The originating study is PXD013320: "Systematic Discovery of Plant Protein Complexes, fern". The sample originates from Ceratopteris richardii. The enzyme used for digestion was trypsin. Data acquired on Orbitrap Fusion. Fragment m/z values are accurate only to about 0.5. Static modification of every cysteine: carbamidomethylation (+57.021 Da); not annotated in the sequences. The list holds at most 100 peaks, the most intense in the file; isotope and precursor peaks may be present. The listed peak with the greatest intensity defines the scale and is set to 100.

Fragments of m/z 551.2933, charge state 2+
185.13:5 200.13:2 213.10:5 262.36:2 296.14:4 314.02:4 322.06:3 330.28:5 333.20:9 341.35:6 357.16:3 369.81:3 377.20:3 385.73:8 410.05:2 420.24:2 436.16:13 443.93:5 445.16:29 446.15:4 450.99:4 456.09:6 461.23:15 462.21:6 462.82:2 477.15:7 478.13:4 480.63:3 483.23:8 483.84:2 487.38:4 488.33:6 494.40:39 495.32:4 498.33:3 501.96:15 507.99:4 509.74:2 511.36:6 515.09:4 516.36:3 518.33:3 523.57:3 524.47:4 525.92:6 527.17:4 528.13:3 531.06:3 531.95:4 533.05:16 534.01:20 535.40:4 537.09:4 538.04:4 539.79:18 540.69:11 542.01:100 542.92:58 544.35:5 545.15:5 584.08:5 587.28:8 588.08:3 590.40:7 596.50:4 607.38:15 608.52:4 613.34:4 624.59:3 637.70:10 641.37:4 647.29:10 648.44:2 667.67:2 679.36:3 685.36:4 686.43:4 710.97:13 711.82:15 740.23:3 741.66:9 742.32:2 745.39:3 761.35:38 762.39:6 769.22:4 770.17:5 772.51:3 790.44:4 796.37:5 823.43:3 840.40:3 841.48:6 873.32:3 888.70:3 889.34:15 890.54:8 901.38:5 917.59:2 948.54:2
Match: VLQNWQASR
Posterior probability: 0.99
PTMs: none; Formula: C48H76N16O14; Monoisotopic mass: 1100.5727 Da; Protein: Leucine-rich repeat-containing N-terminal plant-type domain-containing protein (KP509_11G003400, A0A8T2TPR9); Residues: 80-88; Observed mass: 1100.572 Da; Stretches of unproven order: S8-R9
Fragment annotation: a2 at 185.13, b2 at 213.10, y3 at 333.20, y7-H2O++ at 436.16, y7++ at 445.16, y4 at 461.23, y4 13C at 462.21, y8++ at 501.96, prec-H2O++ at 542.01, b5 at 641.37, y5 at 647.29, y5 13C at 648.44, y6 at 761.35, y6 13C at 762.39, b7-NH3 at 823.43, b7 at 840.40, y7 at 889.34